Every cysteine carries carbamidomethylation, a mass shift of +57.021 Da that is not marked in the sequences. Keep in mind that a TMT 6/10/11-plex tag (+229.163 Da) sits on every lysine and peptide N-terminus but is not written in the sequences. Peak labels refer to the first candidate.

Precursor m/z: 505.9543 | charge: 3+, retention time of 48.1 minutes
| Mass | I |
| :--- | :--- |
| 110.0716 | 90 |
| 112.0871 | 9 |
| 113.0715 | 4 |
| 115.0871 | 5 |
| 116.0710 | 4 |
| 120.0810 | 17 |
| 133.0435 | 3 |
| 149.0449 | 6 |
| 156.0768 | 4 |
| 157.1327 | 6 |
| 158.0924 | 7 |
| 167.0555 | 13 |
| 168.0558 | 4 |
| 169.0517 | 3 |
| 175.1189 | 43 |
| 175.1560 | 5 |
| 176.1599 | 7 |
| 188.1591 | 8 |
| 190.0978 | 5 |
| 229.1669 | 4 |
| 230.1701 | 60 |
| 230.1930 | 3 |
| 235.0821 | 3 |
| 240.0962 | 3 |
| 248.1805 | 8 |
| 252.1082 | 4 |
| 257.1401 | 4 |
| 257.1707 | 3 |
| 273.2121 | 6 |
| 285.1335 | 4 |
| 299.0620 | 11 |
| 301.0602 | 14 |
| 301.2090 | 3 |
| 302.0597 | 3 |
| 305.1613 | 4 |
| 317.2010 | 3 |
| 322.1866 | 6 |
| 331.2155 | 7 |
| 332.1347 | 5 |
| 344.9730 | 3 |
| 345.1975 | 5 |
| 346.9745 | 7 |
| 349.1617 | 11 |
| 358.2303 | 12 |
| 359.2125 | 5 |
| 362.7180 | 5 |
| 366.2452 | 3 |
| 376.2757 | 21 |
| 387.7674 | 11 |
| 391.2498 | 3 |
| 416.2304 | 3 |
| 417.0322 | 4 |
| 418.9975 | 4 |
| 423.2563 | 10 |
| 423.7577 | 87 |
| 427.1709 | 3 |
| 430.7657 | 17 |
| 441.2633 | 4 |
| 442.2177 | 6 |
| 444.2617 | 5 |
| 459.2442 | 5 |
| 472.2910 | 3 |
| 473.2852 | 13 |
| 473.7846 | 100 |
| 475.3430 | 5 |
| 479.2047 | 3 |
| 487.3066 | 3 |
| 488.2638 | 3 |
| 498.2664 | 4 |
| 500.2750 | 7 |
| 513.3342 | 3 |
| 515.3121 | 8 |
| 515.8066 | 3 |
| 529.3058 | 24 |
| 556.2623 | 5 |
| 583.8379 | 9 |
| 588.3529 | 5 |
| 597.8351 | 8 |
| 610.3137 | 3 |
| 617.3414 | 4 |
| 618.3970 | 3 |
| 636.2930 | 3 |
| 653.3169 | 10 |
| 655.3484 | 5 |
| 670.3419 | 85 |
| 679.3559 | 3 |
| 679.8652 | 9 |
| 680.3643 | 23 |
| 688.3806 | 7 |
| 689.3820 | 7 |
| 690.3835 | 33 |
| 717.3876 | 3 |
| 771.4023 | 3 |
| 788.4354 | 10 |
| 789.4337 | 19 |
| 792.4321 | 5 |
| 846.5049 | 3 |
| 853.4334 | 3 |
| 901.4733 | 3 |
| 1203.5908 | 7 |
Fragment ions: 175.1189: y1 +R, 322.1866: y2 +F, 459.2442: y3 +H, 670.3419: y5 +PN, 317.2010: b1 +S, 366.2452: b3(2+) +GK, 846.5049: b4 +D, 423.7577: b4(2+), 529.3058: b6(2+) +PN, 597.8351: b7(2+) +H, 158.0924: y1-NH3, 305.1613: y2-NH3, 442.2177: y3-NH3, 556.2623: y4-NH3, 653.3169: y5-NH3, 500.2750: precursor-NH3(3+), 349.1617: internal PNH, 110.0716: immonium H, 112.0871: immonium R-NH3, 120.0810: immonium F, 230.1701: cleaved tag
Matches:
  SGKDPNHFR: 99%
Calculated mass: 1514.8360 Da
Mass error: +3.4 ppm
Precursor neutral mass: 1514.841 Da
Stretches of unproven order: G2-K3, P5-N6

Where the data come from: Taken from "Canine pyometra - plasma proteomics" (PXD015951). This sample is of Canis lupus familiaris origin. Recorded for this sample: material: blood plasma. Peptides were produced with trypsin as the protease. Instrument | Q Exactive Plus.